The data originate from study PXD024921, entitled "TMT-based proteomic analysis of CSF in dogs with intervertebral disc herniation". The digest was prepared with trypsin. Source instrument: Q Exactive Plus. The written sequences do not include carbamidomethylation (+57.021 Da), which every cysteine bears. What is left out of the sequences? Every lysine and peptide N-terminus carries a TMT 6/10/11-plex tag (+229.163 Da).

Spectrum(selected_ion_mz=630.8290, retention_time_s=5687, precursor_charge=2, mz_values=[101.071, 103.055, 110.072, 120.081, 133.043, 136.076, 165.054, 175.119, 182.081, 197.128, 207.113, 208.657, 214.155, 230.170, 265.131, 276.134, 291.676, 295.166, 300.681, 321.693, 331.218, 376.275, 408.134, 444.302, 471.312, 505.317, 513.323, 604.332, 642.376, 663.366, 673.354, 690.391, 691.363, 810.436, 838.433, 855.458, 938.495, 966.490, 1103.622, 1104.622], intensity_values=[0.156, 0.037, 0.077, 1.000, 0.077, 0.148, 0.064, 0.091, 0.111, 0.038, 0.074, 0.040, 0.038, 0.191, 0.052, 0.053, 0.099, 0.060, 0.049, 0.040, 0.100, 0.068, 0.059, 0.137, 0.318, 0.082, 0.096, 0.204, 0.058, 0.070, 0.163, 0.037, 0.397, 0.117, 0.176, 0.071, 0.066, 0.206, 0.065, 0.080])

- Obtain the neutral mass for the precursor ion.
  1259.643 Da. Working: subtract the proton mass 1.00728 from the m/z, then multiply by 2.

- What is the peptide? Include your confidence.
  TLCSFQIY
Est. probability: 99%
Not ruled out: none

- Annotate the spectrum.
  Imm-F: 120.081
b_4: 691.363
b_6: 966.490
b_3: 604.332
tag ion: 230.170
b_5: 838.433
b_4-H2O: 673.354
Imm-Q: 101.071
Imm-Y: 136.076
b_2: 444.302
a_5: 810.436
y_1: 182.081
b_1: 331.218
Imm-C(cam): 133.043
a_4: 663.366
a_6: 938.495
y_2: 295.166
internal-FQ: 276.134